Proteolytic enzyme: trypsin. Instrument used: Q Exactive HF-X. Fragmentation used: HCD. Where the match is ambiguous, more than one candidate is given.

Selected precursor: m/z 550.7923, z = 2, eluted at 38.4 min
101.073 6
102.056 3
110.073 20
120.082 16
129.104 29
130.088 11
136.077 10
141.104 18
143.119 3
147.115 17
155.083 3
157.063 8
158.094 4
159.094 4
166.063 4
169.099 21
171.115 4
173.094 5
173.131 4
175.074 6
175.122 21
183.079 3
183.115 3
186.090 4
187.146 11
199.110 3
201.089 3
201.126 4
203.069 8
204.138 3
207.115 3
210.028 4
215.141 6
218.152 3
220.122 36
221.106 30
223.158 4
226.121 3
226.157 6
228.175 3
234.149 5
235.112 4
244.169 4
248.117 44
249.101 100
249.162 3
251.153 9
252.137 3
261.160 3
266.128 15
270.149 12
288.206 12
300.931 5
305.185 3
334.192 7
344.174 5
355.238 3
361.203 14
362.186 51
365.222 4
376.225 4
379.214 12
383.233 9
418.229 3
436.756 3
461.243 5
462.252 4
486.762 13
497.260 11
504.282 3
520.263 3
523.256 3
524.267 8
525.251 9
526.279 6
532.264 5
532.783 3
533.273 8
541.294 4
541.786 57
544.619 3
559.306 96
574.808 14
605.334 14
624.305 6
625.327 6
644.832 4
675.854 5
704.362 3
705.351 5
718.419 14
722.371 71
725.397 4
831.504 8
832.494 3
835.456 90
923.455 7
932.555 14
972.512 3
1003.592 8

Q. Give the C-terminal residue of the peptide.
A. Arginine (R)

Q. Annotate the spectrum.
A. y1 at 175.12; y2 at 361.20; y3 at 462.25; y4 at 559.31; y5 at 722.37; y6 at 835.46; y6^2+ at 418.23; y7 at 972.51; y7^2+ at 486.76; b2 at 266.13; b3 at 379.21; y1-NH3 at 158.09; y2-NH3 at 344.17; y4-H2O at 541.29; y5-H2O at 704.36; y5-NH3 at 705.35; b2-H2O at 248.12; b2-NH3 at 249.10; b3-NH3 at 362.19; b4-H2O at 524.27; b4-NH3 at 525.25; a1 at 101.07; parent-H2O^2+ at 541.79; PT-CO internal at 171.12; PT internal at 199.11; HL-CO internal at 223.16; HL internal at 251.15; Imm-H at 110.07; Imm-Y at 136.08; Imm-W at 159.09

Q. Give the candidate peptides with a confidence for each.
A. QHLYPTWR
Confidence: very strong
Other candidates: -

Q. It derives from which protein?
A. Ribose-5-phosphate isomerase A (rpiA, A0AB35FZF1, Leuconostoc gelidum), residues 154 to 161; it is shared, with other genes numbering 1.